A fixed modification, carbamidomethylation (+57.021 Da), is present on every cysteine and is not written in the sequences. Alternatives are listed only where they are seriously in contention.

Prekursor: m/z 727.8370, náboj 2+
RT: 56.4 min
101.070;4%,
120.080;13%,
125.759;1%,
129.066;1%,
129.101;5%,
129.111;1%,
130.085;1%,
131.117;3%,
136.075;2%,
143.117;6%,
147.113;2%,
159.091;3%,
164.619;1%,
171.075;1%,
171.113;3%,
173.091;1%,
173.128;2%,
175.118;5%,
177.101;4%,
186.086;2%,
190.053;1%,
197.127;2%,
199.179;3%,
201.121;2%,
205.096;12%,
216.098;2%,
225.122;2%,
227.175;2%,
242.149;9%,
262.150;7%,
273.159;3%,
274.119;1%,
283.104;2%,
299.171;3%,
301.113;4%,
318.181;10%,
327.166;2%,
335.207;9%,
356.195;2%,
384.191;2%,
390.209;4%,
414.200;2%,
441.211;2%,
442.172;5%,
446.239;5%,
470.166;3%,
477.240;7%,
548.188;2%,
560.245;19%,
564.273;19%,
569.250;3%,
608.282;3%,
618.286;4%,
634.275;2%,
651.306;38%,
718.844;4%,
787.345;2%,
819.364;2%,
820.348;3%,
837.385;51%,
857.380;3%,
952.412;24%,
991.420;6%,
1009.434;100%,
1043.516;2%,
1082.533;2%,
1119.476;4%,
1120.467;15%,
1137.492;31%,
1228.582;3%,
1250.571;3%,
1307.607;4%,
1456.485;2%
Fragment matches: 175.118 -> y1, 262.150 -> y2, 390.209 -> y3, 477.240 -> y4, 564.273 -> y5, 651.306 -> y6, 837.385 -> y7, 952.412 -> y8, 1009.434 -> y9, 1137.492 -> y10, 569.250 -> y10++, 1250.571 -> y11, 1307.607 -> y12, 205.096 -> b2, 318.181 -> b3, 446.239 -> b4, 618.286 -> b6, 634.275 -> y6-NH3, 991.420 -> y9-H2O, 1119.476 -> y10-H2O, 1120.467 -> y10-NH3, 560.245 -> y10-H2O++, 787.345 -> b7-NH3, 177.101 -> a2, 143.117 -> int GL-CO, 171.113 -> int GL, 186.086 -> int QG, 216.098 -> int SQ, 242.149 -> int LQ, 274.119 -> int WS, 299.171 -> int GLQ, 301.113 -> int QGD, 356.195 -> int GLQG, 414.200 -> int LQGD, 101.070 -> imm(Q), 120.080 -> imm(F), 159.091 -> imm(W)
Suggested sequence: FGLQGDWSSSQSR, probability 99%
Molecular formula: C62H91N19O22 | Monoisotopic mass: 1453.6586 Da | Mass error: +0.6 ppm | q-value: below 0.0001 | From protein: PROP1-like PPR domain-containing protein (KIW84_074136, A0A9D4ZY80) | Species: Pisum sativum | Neutral mass: 1453.659 Da | Order not fixed by the main ion series: none

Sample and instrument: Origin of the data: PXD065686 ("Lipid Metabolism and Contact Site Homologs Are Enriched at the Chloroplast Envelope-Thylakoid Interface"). The biological source of the sample is Lathyrus oleraceus. The sample: material: chloroplast membrane fraction; extract: sucrose gradient membrane fraction, in-gel tryptic digest. The digesting enzyme was trypsin. Instrument used: Orbitrap Eclipse.